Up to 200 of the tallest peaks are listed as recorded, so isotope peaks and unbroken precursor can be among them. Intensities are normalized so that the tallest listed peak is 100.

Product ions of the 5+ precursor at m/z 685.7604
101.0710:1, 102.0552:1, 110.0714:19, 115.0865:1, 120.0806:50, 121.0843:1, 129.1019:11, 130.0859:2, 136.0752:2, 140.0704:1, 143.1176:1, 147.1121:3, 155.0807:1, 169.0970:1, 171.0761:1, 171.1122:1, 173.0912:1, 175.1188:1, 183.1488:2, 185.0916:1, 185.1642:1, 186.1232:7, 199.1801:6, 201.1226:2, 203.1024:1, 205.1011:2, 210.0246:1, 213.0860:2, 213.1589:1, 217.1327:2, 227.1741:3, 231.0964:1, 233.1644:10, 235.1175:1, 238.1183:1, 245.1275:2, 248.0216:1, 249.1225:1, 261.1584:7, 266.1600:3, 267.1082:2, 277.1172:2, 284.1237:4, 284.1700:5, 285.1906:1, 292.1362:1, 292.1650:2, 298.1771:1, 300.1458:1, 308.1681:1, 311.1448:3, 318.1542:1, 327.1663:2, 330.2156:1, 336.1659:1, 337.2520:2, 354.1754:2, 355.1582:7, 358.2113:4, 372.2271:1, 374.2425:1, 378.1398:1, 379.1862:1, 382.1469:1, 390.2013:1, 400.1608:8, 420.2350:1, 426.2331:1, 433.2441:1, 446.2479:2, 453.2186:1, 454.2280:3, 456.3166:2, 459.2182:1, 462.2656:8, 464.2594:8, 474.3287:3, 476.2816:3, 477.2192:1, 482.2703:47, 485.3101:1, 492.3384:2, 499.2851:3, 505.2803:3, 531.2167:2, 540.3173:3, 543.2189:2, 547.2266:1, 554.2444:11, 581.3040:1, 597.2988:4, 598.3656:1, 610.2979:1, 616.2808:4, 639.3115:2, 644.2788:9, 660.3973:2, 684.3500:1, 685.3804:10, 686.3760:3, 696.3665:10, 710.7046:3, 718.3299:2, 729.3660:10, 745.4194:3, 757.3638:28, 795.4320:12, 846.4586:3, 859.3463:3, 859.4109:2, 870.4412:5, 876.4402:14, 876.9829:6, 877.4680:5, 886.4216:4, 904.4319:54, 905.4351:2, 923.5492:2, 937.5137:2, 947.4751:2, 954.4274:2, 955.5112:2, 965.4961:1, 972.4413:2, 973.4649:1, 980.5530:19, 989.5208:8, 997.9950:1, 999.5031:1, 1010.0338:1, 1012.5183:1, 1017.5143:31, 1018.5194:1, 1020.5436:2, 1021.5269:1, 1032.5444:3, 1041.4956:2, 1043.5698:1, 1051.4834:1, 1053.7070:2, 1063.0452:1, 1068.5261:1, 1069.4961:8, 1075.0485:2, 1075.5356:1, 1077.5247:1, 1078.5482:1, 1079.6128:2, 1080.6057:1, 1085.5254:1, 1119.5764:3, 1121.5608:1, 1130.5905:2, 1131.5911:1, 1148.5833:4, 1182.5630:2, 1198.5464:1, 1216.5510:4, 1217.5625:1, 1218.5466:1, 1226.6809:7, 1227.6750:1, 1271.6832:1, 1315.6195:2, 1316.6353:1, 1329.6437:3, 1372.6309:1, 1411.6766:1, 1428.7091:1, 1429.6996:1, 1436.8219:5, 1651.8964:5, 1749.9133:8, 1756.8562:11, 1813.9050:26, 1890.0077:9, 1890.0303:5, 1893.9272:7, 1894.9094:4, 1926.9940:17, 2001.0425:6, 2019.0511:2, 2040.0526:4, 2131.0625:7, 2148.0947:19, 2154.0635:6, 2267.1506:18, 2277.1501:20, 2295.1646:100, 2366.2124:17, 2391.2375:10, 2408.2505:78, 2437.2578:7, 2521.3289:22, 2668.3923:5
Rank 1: FDHPFLFIIFEEHTQSPIFVGKVVDPTHK (low); else FDHPFLFIIFEEHTQSPLFVGKVVDPTHK (low)
Leucine and isoleucine cannot be told apart here.
Measured neutral mass: 3423.766 Da
Interpreted peaks for the first candidate: {"2295.16": "y_20", "2408.25": "y_21", "904.43": "b_7", "120.08": "imm F", "482.27": "y_4", "1017.51": "b_8", "757.36": "b_6", "2521.33": "y_22", "2277.15": "y_20-H2O", "980.55": "y_9", "110.07": "imm H", "2148.09": "y_19", "876.44": "a_7", "795.43": "y_7", "129.10": "y_1-H2O", "233.16": "internal FL-CO", "696.37": "y_6", "729.37": "a_6", "2391.24": "y_21-NH3", "644.28": "b_5", "464.26": "y_4-H2O", "989.52": "a_8", "400.16": "b_3", "462.27": "y_8²⁺", "261.16": "internal FL", "1226.68": "y_11", "2131.06": "y_19-NH3", "186.12": "internal GK", "876.98": "y_16²⁺", "2001.04": "y_18-H2O", "199.18": "internal II-CO", "284.17": "y_2", "1436.82": "y_13", "2668.39": "y_23", "1651.90": "y_15", "1890.03": "y_17", "358.21": "internal PFL", "616.28": "a_5", "886.42": "b_7-H2O", "597.30": "y_5", "147.11": "y_1", "266.16": "y_2-H2O", "540.32": "y_10²⁺", "505.28": "internal PFLF", "227.17": "internal II", "1079.61": "y_10", "245.13": "internal PF", "1130.59": "b_9", "217.13": "internal PF-CO", "2019.05": "y_18", "277.12": "internal FE", "130.09": "y_1-NH3", "905.44": "b_7+i", "213.09": "internal DP", "267.11": "internal EH", "543.22": "internal FEEH", "185.09": "internal SP", "426.23": "internal QSPI", "318.15": "internal PTH-H2O", "235.12": "internal HP", "285.19": "internal VGK", "102.06": "imm E", "249.12": "internal FE-CO", "336.17": "internal PTH", "999.50": "b_8-H2O", "1018.52": "b_8+i", "390.20": "internal IFE", "374.24": "internal LFI", "379.19": "b_6²⁺", "382.15": "b_3-H2O", "121.08": "imm F+i", "101.07": "imm Q", "298.18": "internal SPI", "1227.68": "y_11+i", "1010.03": "y_18²⁺", "1131.59": "b_9+i"}

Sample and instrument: The sample originates from Mus musculus. The sample was digested using trypsin. Run on Q Exactive.